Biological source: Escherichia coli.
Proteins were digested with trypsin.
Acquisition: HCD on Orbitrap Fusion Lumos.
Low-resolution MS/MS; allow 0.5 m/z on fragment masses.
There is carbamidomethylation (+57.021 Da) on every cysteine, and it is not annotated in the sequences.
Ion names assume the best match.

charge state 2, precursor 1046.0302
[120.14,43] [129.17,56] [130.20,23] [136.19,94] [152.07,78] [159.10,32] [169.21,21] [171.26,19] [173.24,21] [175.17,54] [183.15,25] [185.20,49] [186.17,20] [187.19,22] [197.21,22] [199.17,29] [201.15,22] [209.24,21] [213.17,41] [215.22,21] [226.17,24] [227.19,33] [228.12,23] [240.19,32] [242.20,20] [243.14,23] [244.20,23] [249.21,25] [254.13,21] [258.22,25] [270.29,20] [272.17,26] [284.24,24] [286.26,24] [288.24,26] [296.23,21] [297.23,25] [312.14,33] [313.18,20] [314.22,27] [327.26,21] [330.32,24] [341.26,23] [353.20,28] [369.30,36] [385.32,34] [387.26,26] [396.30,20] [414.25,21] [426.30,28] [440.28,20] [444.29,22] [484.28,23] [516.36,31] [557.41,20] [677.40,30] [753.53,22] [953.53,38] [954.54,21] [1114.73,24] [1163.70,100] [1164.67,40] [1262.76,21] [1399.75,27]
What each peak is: 175.17 -> y1; 953.53 -> y8; 1163.70 -> y10; 1262.76 -> y11; 240.19 -> b2; 387.26 -> b3; 369.30 -> b3-H2O; 120.14 -> imm(F); 159.10 -> imm(W); 954.54 -> y8 13C; 1164.67 -> y10 13C
First choice: [Gln->pyro-Glu]-QKFQQGEVPLPSFWGGFR (0.90)
Modifications: cyclisation to pyroglutamate on the N-terminus
Monoisotopic mass: 2090.0374 Da
Error: +4.0 ppm
Source protein: Pyridoxine/pyridoxamine 5'-phosphate oxidase (pdxH, Q8X647)
Protein positions: 165-182
Protein's organism: Escherichia coli
Observed mass: 2090.046 Da
Stretches of unproven order: Q1-K2, Q4-E7, P9-L10, P11-F17